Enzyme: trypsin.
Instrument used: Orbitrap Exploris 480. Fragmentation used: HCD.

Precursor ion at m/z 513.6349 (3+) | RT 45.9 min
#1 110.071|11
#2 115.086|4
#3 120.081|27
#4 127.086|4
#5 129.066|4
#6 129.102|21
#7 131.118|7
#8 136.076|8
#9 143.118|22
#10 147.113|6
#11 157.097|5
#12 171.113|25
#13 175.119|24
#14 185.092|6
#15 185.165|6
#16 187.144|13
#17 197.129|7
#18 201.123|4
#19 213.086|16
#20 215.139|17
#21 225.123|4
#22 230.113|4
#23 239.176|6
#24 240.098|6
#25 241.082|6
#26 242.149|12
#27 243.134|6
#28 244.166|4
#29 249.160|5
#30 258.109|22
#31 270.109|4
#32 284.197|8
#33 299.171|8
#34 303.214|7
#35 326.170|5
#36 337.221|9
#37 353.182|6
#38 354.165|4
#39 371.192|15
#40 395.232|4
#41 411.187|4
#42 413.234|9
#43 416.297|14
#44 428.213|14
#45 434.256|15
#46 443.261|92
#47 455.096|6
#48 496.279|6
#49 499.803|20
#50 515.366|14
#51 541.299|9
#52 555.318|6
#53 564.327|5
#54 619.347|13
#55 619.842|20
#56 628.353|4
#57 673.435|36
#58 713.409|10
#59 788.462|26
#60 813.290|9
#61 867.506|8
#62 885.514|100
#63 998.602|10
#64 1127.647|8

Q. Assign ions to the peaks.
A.
143.118  a2
171.113  b2
175.119  y1
185.092  int. PD-CO
201.123  int. TV
213.086  int. PD
215.139  int. EL-CO
225.123  int. EL-H2O
230.113  int. QE-CO
240.098  int. QE-H2O
242.149  int. LQ
243.134  int. EL
258.109  int. QE
270.109  int. PDG
284.197  b3
299.171  int. GLQ
303.214  y2
326.170  int. LPD
337.221  y6²⁺
353.182  int. LQE-H2O
371.192  int. LQE
395.232  b4-NH3
416.297  y3
428.213  int. GLQE
434.256  y8-H2O²⁺
443.261  y8²⁺
499.803  y9²⁺
515.366  y4
541.299  b5
555.318  y10-H2O²⁺
564.327  y10²⁺
619.347  y11-H2O²⁺
619.842  y11-NH3²⁺
628.353  y11²⁺
673.435  y6
713.409  y13²⁺
788.462  y7
867.506  y8-H2O
885.514  y8
998.602  y9
1127.647  y10

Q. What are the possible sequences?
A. LGLQELPDGTVIKR 99%

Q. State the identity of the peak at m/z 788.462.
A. m/z 788.462 is identified as y7, representing the last 7 residues (DGTVIKR), charge 1+.

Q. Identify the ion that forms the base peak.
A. mz=885.514; ion=y8; description=the last 8 residues (PDGTVIKR), charge 1+

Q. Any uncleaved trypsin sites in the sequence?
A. It contains 1, located after K13.

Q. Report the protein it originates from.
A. C2 domain-containing protein (HID58_027567, A0ABQ8CS47, Brassica napus), residues 367 to 380; the same sequence is also encoded elsewhere (other genes: 3).